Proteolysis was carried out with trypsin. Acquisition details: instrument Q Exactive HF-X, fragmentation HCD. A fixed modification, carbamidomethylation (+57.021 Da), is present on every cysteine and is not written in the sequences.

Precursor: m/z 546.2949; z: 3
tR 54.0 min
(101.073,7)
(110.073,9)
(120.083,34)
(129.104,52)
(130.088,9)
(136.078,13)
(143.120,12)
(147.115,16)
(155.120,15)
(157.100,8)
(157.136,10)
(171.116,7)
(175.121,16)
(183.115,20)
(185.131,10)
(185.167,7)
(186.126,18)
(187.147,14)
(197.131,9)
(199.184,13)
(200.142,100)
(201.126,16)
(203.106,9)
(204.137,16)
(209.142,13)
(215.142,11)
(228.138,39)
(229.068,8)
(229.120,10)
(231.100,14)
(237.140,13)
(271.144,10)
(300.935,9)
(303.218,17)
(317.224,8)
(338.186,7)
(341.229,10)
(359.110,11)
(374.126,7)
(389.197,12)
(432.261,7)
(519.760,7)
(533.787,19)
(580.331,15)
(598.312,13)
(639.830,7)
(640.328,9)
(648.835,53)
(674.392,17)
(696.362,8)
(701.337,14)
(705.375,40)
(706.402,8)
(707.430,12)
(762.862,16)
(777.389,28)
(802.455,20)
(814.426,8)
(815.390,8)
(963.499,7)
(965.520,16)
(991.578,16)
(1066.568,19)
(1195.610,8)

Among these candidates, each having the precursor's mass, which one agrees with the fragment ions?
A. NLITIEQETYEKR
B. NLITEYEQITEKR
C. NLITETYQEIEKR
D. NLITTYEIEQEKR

C

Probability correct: 90%
Peak assignments: 175.121 y1 | 303.218 y2 | 432.261 y3 | 674.392 y5 | 802.455 y6 | 965.520 y7 | 1066.568 y8 | 533.787 y8(2+) | 1195.610 y9 | 598.312 y9(2+) | 648.835 y10(2+) | 705.375 y11(2+) | 228.138 b2 | 963.499 b8 | 639.830 y10-18(2+) | 200.142 a2 | 187.147 internal-IT-28 | 197.131 internal-IT-18 | 203.106 internal-TE-28 | 215.142 internal-IT | 231.100 internal-TE | 101.073 imm. Q | 136.078 imm. Y | 640.328 y10-18(2+) isotope